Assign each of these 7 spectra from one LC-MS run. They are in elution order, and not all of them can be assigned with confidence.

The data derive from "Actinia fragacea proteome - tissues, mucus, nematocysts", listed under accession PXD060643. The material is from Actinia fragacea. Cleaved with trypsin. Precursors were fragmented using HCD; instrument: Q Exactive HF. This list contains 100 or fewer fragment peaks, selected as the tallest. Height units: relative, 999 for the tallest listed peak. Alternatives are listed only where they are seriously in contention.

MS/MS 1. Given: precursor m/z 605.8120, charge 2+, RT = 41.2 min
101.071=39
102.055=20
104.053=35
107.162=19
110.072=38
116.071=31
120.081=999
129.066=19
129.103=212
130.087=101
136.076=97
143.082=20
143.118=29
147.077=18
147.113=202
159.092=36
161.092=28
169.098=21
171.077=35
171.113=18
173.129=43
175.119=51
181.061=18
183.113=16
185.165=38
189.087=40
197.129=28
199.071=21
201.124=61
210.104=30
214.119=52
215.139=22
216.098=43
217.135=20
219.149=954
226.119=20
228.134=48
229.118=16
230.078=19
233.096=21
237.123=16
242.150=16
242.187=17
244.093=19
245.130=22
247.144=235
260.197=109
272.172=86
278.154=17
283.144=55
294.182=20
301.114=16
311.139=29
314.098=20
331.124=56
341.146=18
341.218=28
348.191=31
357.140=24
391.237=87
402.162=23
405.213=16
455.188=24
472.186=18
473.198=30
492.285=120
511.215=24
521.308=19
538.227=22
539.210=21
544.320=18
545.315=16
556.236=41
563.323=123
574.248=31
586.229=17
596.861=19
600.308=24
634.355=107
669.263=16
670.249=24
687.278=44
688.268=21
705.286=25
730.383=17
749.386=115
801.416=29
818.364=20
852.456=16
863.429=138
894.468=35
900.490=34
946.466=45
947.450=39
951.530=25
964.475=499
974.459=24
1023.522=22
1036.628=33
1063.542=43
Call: FVTNDAATMLK (99%)
Peak identities: M immonium = 104.053 | F immonium = 120.081 | y1-H2O = 129.103 | y1-NH3 = 130.087 | int. AA = 143.082 | y1 = 147.113 | int. VT-CO = 173.129 | int. VT-H2O = 183.113 | int. VT = 201.124 | int. TN = 216.098 | int. ML-CO = 217.135 | a2 = 219.149 | int. ND = 230.078 | int. TM = 233.096 | y2-H2O = 242.187 | int. ML = 245.130 | b2 = 247.144 | y2 = 260.197 | int. NDA = 301.114 | int. TND = 331.124 | b3 = 348.191 | y3 = 391.237 | int. TNDA = 402.162 | y4 = 492.285 | y5-H2O = 545.315 | y5 = 563.323 | y6 = 634.355 | y7 = 749.386 | y8 = 863.429 | y9-H2O = 946.466 | y9-NH3 = 947.450 | y9 = 964.475 | y10 = 1063.542

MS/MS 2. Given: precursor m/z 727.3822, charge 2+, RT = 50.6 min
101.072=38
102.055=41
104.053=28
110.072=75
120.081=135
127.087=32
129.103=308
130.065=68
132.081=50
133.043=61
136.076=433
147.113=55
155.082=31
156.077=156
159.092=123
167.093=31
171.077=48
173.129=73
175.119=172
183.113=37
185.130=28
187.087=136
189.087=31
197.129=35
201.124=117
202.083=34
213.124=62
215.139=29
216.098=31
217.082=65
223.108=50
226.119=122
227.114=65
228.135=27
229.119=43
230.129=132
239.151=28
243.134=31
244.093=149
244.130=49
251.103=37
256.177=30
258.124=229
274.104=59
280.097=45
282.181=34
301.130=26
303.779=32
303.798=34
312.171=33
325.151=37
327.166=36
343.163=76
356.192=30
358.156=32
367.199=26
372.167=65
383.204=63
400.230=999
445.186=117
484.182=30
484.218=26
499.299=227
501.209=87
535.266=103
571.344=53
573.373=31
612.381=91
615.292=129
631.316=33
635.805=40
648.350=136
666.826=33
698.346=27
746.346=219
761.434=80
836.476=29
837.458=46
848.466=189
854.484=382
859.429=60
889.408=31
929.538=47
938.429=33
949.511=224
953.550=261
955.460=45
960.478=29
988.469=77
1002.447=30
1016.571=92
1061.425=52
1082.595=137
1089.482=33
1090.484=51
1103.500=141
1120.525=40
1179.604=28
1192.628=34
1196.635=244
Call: TDGYSGADISIVVR with an M+1 precursor (40%)
Peak identities: Y immonium = 136.076 | y1 = 175.119 | a2 = 189.087 | b2 = 217.082 | y2-H2O = 256.177 | b3 = 274.104 | y5 = 573.373 | y9 = 929.538 | y10 = 1016.571

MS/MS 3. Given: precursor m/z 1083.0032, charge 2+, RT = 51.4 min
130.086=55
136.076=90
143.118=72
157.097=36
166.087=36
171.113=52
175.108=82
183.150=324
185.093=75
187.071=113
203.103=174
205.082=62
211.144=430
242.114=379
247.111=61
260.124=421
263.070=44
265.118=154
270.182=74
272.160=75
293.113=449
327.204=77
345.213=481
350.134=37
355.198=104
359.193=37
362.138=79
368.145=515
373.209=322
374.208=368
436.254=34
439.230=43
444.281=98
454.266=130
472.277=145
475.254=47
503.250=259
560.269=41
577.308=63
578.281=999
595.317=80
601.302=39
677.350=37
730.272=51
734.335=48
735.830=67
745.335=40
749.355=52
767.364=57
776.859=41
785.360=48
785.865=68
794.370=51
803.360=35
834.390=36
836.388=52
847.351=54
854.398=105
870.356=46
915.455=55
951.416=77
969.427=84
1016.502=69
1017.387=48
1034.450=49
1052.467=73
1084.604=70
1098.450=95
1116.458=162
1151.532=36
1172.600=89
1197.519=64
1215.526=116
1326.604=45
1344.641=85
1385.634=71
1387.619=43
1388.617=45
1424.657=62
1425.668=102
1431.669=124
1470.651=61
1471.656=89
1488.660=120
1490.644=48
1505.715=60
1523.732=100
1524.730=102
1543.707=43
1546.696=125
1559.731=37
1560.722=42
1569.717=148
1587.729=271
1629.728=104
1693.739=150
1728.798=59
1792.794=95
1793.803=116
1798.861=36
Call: TTGIVM(+15.99)DSGDGVTHTVPIYEG (99%)
Peak identities: Y immonium = 136.076 | int. GI-CO = 143.118 | int. GV = 157.097 | int. GI = 171.113 | a2 = 175.108 | int. PI-CO = 183.150 | b2-H2O = 185.093 | y2-H2O = 187.071 | b2 = 203.103 | y2 = 205.082 | int. PI = 211.144 | b3-H2O = 242.114 | int. VM(+15.99) = 247.111 | b3 = 260.124 | int. M(+15.99)D = 263.070 | int. YE-CO = 265.118 | int. GIV = 270.182 | int. TGI = 272.160 | int. YE = 293.113 | a4 = 345.213 | y3-H2O = 350.134 | b4-H2O = 355.198 | int. VM(+15.99)D = 362.138 | y3 = 368.145 | b4 = 373.209 | int. PIY = 374.208 | int. VTHT = 439.230 | a5 = 444.281 | b5-H2O = 454.266 | b5 = 472.277 | int. PIYE = 503.250 | y5-H2O = 560.269 | y5 = 578.281 | b6-H2O = 601.302 | y6 = 677.350 | b7 = 734.335 | b15-H2O++ = 735.830 | b16-H2O++ = 785.360 | b16-H2O++ 13C = 785.865 | b16++ = 794.370 | b8-H2O = 803.360 | y8 = 915.455 | y9 = 1016.502 | y11 = 1172.600 | y13 = 1344.641 | b14 = 1387.619 | b14 13C = 1388.617 | b15-CH4SO = 1424.657 | b15-CH4SO 13C = 1425.668 | y14 = 1431.669 | b15-H2O = 1470.651 | b15-H2O 13C = 1471.656 | b15 = 1488.660 | b16-CH4SO = 1523.732 | b16-CH4SO 13C = 1524.730 | y15 = 1546.696 | a16 = 1559.731 | a16 13C = 1560.722 | b16-H2O = 1569.717 | b16 = 1587.729 | y16 = 1693.739 | y17-CH4SO = 1728.798 | y17 = 1792.794 | y17 13C = 1793.803

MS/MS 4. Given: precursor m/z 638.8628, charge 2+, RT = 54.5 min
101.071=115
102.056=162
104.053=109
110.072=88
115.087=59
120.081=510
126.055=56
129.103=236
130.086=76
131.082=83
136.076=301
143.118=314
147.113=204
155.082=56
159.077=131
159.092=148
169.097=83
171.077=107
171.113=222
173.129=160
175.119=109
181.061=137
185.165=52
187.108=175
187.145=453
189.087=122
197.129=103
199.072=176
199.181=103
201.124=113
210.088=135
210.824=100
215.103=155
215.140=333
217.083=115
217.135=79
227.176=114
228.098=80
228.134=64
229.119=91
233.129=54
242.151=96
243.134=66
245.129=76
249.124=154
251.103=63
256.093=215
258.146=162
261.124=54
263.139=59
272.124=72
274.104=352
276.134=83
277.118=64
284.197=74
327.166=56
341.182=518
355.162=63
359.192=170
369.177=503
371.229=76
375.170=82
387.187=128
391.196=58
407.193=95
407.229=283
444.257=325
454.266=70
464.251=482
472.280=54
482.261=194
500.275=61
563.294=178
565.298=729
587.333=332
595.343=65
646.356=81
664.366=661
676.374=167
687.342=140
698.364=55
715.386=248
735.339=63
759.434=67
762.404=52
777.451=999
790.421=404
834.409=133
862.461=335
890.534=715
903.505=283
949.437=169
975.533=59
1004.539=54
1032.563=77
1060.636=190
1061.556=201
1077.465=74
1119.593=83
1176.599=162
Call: ESGLLLVTGPYK (99%)
Peak identities: a1 = 102.056 | y1-H2O = 129.103 | y1-NH3 = 130.086 | Y immonium = 136.076 | y1 = 147.113 | a2 = 189.087 | b2-H2O = 199.072 | b2 = 217.083 | b3-H2O = 256.093 | int. SGL = 258.146 | b3 = 274.104 | int. GLL = 284.197 | a4 = 359.192 | b4-H2O = 369.177 | int. SGLL = 371.229 | b4 = 387.187 | y3 = 407.229 | y4 = 464.251 | a5 = 472.280 | b5-H2O = 482.261 | b5 = 500.275 | y5 = 565.298 | b6-H2O = 595.343 | y6-H2O = 646.356 | y6 = 664.366 | y7-H2O = 759.434 | y7 = 777.451 | y8 = 890.534 | y10 = 1060.636

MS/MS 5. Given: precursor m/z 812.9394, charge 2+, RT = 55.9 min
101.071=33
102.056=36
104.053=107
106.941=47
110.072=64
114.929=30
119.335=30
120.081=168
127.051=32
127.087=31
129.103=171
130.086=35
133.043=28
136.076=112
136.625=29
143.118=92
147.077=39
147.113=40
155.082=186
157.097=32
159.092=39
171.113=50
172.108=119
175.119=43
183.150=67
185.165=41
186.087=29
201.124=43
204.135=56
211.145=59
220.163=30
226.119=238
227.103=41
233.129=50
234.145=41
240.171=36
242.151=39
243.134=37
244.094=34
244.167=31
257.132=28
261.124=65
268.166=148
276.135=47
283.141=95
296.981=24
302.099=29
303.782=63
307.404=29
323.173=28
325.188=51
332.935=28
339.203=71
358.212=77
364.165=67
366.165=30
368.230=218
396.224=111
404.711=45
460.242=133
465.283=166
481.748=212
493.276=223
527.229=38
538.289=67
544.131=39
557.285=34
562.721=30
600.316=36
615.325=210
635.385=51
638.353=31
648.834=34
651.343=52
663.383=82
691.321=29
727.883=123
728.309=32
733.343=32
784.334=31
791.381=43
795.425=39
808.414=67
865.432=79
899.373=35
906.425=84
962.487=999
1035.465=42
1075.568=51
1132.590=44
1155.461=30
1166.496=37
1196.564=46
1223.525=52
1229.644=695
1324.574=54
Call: GLPGAPGLPGPPGPMGPR (99%)
Peak identities: M immonium = 104.053 | int. PG-CO = 127.087 | a2 = 143.118 | int. PG = 155.082 | b2 = 171.113 | y1 = 175.119 | int. LP-CO = 183.150 | int. LP = 211.145 | int. PGA = 226.119 | a3 = 240.171 | b3 = 268.166 | int. GAPG = 283.141 | int. PGAP = 323.173 | b4 = 325.188 | int. LPGA = 339.203 | a5 = 368.230 | b5 = 396.224 | a6 = 465.283 | y10++ = 481.748 | b6 = 493.276 | y11++ = 538.289 | y5 = 557.285 | y13++ = 615.325 | a8 = 635.385 | b8 = 663.383 | y16++ = 727.883 | y8-NH3 = 791.381 | y8 = 808.414 | y9 = 865.432 | y10 = 962.487 | y11 = 1075.568 | y12 = 1132.590 | y13 = 1229.644

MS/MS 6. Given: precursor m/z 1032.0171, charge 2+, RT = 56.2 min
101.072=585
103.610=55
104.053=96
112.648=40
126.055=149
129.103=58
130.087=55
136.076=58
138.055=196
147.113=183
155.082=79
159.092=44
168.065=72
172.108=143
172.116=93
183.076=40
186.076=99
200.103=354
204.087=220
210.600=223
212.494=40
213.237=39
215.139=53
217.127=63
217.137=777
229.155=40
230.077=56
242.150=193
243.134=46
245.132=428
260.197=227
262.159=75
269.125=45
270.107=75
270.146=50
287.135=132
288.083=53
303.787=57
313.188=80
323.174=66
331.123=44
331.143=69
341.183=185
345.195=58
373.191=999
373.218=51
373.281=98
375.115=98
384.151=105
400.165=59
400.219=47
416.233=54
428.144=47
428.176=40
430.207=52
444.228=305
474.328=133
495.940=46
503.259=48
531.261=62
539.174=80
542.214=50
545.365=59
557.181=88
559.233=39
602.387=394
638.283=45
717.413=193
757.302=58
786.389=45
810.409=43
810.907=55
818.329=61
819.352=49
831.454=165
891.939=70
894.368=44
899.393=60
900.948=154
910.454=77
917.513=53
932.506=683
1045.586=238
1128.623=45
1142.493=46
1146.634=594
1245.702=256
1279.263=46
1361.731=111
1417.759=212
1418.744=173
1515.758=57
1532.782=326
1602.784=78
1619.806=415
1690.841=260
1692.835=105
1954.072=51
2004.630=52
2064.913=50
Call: MIQASN(+0.98)GDVTITNDGATILK (80%)
Peak identities: Q immonium = 101.072 | M immonium = 104.053 | y1-H2O = 129.103 | y1-NH3 = 130.087 | y1 = 147.113 | int. QA-CO = 172.108 | int. QA = 200.103 | int. TI = 215.139 | a2 = 217.137 | int. ND = 230.077 | int. IQ = 242.150 | b2 = 245.132 | y2 = 260.197 | int. QAS-H2O = 269.125 | int. QAS = 287.135 | int. N(+0.98)GD = 288.083 | int. IQA = 313.188 | int. TND = 331.123 | a3 = 345.195 | b3 = 373.191 | y3 = 373.281 | int. SN(+0.98)GD = 375.115 | int. IQAS = 400.219 | a4 = 416.233 | b4 = 444.228 | y4 = 474.328 | b5 = 531.261 | y5 = 545.365 | y6 = 602.387 | y7 = 717.413 | y16++ = 810.409 | y16++ 13C = 810.907 | b8 = 818.329 | y8 = 831.454 | b9-H2O = 899.393 | y18-H2O++ = 900.948 | y9 = 932.506 | y10 = 1045.586 | y11-H2O = 1128.623 | y11 = 1146.634 | y12 = 1245.702 | y14 = 1417.759 | y15-NH3 = 1515.758 | y15 = 1532.782 | y16-NH3 = 1602.784 | y16 = 1619.806 | y17 = 1690.841

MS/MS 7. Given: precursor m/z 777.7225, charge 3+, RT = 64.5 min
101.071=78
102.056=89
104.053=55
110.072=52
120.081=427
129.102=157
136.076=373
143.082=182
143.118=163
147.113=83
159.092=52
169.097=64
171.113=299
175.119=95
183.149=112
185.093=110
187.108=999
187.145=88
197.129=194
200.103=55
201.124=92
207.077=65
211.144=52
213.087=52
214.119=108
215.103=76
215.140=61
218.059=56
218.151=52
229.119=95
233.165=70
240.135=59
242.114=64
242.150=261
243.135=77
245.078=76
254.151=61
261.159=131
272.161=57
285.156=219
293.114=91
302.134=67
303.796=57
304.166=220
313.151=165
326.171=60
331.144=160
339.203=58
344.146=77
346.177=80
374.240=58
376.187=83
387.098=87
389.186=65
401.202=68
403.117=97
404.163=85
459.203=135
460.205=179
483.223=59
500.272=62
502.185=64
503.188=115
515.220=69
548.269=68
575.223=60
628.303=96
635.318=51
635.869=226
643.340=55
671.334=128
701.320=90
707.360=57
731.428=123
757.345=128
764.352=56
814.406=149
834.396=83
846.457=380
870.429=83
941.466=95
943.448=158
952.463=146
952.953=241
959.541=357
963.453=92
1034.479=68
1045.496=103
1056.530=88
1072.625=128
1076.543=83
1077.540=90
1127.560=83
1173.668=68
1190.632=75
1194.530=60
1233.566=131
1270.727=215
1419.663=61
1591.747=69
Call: AAVPSGASTGIYEALELRDQDPA (99%)
Peak identities: Q immonium = 101.071 | E immonium = 102.056 | Y immonium = 136.076 | b2 = 143.082 | y2-H2O = 169.097 | y2 = 187.108 | int. PSG = 242.114 | b3 = 242.150 | int. TGI-H2O = 254.151 | int. TGI = 272.161 | y3 = 302.134 | int. PSGA = 313.151 | b4 = 339.203 | int. RDQD = 515.220 | y6 = 701.320 | y7 = 814.406 | y8 = 943.448 | y20++ = 1045.496 | y9 = 1056.530 | y10 = 1127.560 | y12 = 1419.663